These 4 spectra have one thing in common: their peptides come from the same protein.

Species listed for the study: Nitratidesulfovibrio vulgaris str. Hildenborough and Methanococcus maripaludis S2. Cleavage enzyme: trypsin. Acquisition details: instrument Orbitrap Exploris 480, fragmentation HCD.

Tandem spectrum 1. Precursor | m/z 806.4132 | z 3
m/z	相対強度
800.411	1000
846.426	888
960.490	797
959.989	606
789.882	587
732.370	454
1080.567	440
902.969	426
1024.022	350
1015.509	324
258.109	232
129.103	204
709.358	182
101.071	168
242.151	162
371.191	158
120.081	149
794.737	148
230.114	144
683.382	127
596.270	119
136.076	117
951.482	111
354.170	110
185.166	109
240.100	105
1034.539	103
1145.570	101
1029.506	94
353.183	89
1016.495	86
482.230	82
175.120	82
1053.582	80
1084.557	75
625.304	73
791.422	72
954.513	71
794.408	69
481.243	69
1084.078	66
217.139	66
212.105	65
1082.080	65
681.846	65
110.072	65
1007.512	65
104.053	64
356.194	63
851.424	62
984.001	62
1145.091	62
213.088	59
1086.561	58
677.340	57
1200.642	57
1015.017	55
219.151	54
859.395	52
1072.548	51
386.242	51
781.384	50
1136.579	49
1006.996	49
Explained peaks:
* 175.120 = y1 +R
* 625.304 = y10^2
* 681.846 = y11^2 +L
* 732.370 = y12^2 +T
* 789.882 = y13^2 +D
* 846.426 = y14^2 +L
* 902.969 = y15^2 +L
* 959.989 = y16^2 +N
* 1024.022 = y17^2 +Q
* 1080.567 = y18^2 +L
* 1145.091 = y19^2 +E
* 258.109 = b2 +QE
* 371.191 = b3 +L
* 951.482 = y16-NH3^2
* 1015.017 = y17-H2O^2
* 1015.509 = y17-NH3^2
* 1136.579 = y19-NH3^2
* 240.100 = b2-H2O
* 353.183 = b3-H2O
* 354.170 = b3-NH3
* 481.243 = b4-H2O
* 482.230 = b4-NH3
* 596.270 = b5-NH3
* 709.358 = b6-NH3
* 101.071 = a1
* 230.114 = a2
* 800.411 = p-H2O^3
* 242.151 = int LQ
* 356.194 = int LQN
* 960.490 = y16^2 M+1
Candidate sequences:
* QELQNLLDTLNEETRATWSR, 99%

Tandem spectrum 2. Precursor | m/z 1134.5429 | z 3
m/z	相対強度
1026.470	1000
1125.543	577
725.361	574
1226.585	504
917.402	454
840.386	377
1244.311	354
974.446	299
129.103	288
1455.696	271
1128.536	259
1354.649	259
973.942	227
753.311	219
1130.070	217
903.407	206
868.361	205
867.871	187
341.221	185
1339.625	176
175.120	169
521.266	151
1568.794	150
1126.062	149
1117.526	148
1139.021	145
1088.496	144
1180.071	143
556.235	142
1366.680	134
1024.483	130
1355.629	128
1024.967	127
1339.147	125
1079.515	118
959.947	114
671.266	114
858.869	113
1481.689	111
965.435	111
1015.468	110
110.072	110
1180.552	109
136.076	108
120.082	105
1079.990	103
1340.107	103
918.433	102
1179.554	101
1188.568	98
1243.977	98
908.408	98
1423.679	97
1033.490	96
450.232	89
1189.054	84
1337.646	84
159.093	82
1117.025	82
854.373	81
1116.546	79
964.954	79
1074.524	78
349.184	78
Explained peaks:
* 175.120 = y1 +R
* 349.184 = y3 +SS
* 450.232 = y4 +T
* 521.266 = y5 +A
* 725.361 = y7 +GF
* 840.386 = y8 +D
* 1026.470 = y9 +W
* 1125.543 = y10 +V
* 1226.585 = y11 +T
* 1354.649 = y12 +Q
* 1455.696 = y13 +T
* 1568.794 = y14 +L
* 1423.679 = y26^2
* 556.235 = b5
* 671.266 = b6 +D
* 753.311 = b13^2
* 867.871 = b16^2 +ASA
* 917.402 = b17^2 +V
* 973.942 = b18^2 +L
* 1024.483 = b19^2 +T
* 1088.496 = b20^2 +Q
* 1139.021 = b21^2 +T
* 1188.568 = b22^2 +V
* 858.869 = b16-H2O^2
* 908.408 = b17-H2O^2
* 965.435 = b18-NH3^2
* 1015.468 = b19-H2O^2
* 1079.990 = b20-NH3^2
* 1179.554 = b22-H2O^2
* 1128.536 = p-H2O^3
* 120.082 = immonium F
* 159.093 = immonium W
* 974.446 = b18^2 M+1
Candidate sequences:
* [-17.0265]-QSNKDDEFTERGDASAVLTQTVWDGFATSSR, 90%

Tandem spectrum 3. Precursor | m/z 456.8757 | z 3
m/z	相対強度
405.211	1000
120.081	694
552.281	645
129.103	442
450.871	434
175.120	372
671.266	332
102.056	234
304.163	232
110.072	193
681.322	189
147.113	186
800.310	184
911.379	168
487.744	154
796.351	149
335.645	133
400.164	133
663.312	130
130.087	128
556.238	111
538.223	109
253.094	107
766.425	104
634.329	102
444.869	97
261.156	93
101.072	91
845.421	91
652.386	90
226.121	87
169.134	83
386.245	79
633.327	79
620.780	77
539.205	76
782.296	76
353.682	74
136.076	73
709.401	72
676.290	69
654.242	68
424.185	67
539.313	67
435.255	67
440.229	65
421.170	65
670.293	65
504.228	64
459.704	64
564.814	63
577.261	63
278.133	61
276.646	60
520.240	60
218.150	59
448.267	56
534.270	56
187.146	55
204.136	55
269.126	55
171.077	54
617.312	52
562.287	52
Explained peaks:
* 175.120 = y1 +R
* 304.163 = y2 +E
* 405.211 = y3 +T
* 552.281 = y4 +F
* 276.646 = y4^2
* 681.322 = y5 +E
* 796.351 = y6 +D
* 911.379 = y7 +D
* 520.240 = y8^2 +K
* 577.261 = y9^2 +N
* 620.780 = y10^2 +S
* 534.270 = y4-H2O
* 663.312 = y5-H2O
* 440.229 = b4-H2O
* 556.238 = b5-NH3
* 278.133 = b5-H2O^2
* 671.266 = b6-NH3
* 335.645 = b6-H2O^2
* 800.310 = b7-NH3
* 400.164 = b7-H2O^2
* 101.072 = a1
* 450.871 = p-H2O^3
* 102.056 = immonium E
* 120.081 = immonium F
Candidate sequences:
* QSNKDDEFTER, 99%
Probable second peptide in the scan: RPDAVLGGK (2+, m/z 456.77): y1 147.113, y2 204.136, y3 261.156, b6 652.386, b7 709.401, b8 766.425

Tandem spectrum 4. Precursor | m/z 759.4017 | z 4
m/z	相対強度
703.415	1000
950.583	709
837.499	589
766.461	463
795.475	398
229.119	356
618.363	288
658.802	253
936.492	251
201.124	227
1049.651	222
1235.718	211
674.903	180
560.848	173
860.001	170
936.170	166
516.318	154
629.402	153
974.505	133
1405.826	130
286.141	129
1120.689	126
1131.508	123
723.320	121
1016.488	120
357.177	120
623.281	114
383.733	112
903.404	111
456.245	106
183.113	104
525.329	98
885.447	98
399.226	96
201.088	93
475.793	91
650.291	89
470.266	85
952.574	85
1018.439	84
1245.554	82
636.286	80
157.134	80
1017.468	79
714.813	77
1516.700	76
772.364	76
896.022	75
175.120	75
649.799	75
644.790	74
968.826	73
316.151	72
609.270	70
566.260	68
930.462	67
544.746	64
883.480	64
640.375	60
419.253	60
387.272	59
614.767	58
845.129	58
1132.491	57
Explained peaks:
* 175.120 = y1 +R
* 387.272 = y3 +VL
* 516.318 = y4 +E
* 629.402 = y5 +I
* 766.461 = y6 +H
* 383.733 = y6^2
* 837.499 = y7 +A
* 419.253 = y7^2
* 950.583 = y8 +L
* 475.793 = y8^2
* 1049.651 = y9 +V
* 525.329 = y9^2
* 1120.689 = y10 +A
* 560.848 = y10^2
* 1235.718 = y11 +D
* 618.363 = y11^2
* 674.903 = y12^2 +L
* 1405.826 = y13 +G
* 703.415 = y13^2
* 795.475 = y15^2 +AL
* 860.001 = y16^2 +E
* 845.129 = y23^3
* 936.170 = y26^3 +SAD
* 974.505 = y27^3 +D
* 229.119 = b2 +LD
* 316.151 = b3 +S
* 772.364 = b7
* 885.447 = b8 +L
* 1016.488 = b9 +M
* 1131.508 = b10 +D
* 566.260 = b10^2
* 1245.554 = b11 +N
* 623.281 = b11^2
* 658.802 = b12^2 +A
* 723.320 = b13^2 +E
* 614.767 = b11-NH3^2
* 649.799 = b12-H2O^2
* 650.291 = b12-NH3^2
* 714.813 = b13-NH3^2
* 201.124 = a2
* 201.088 = int AE
* 286.141 = int GLD
* 357.177 = int GLDA
* 399.226 = int LGLD
Candidate sequences:
* LDSADNRLMDNAEALGLDAVLAHIEVLR, 99%

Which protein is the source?
Type I secretion outer membrane protein, TolC family (DVU_1013, Q72DB6, Nitratidesulfovibrio vulgaris).

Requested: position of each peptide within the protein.
QSNKDDEFTER (95-105), QSNKDDEFTERGDASAVLTQTVWDGFATSSR (95-125), LDSADNRLMDNAEALGLDAVLAHIEVLR (133-160), QELQNLLDTLNEETRATWSR (342-361).

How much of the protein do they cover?
They cover 17% of the protein, 79 of its 456 residues.